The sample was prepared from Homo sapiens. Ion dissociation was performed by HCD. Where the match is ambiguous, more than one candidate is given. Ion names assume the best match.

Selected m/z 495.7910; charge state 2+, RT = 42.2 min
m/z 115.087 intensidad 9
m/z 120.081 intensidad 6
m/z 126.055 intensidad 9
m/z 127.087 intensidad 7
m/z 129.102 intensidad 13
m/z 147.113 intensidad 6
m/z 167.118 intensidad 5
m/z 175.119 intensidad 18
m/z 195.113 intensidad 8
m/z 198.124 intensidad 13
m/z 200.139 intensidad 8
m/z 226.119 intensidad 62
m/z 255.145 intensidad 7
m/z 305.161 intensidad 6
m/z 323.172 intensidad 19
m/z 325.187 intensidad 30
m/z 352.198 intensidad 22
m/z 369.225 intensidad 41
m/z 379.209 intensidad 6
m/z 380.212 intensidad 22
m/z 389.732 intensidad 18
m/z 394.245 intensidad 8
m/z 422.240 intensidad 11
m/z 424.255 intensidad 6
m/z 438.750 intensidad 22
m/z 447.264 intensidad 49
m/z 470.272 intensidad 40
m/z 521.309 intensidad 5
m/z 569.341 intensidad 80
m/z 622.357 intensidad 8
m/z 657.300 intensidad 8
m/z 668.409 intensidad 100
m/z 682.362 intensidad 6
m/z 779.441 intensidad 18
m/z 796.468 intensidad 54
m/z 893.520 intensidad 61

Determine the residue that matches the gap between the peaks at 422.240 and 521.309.
They sit 99.069 apart, and that matches valine (V) (residue mass 99.068).

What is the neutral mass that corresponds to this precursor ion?
Multiplying (m/z − 1.00728) by 2 gives a neutral mass of 989.567 Da.

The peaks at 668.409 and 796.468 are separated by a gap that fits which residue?
Taking the difference yields 128.059, in agreement with glutamine (Q), residue mass 128.059.

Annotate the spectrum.
a2 (167.118); y1 (175.119); b2 (195.113); PQ-CO internal (198.124); PQ internal (226.119); y2-NH3 (255.145); b3-H2O (305.161); b3 (323.172); PQV internal (325.187); y3-NH3 (352.198); y3 (369.225); y7-H2O++ (389.732); a4 (394.245); b4 (422.240); PQVV internal (424.255); y8-NH3++ (438.750); y8++ (447.264); y4 (470.272); b5 (521.309); y5 (569.341); b6 (622.357); y6 (668.409); y7-NH3 (779.441); y7 (796.468); y8 (893.520)

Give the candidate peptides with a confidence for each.
PPQVVTPPR, 99%

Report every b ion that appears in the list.
b2, b3, b4, b5 and b6.

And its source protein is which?
Basement membrane-specific heparan sulfate proteoglycan core protein (HSPG2, P98160), residues 405 to 413.

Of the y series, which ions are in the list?
y1, y3, y4, y5, y6, y7 and y8.

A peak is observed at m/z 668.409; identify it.
That's y6 at m/z 668.409, in other words the last 6 residues (VVTPPR), charge 1+.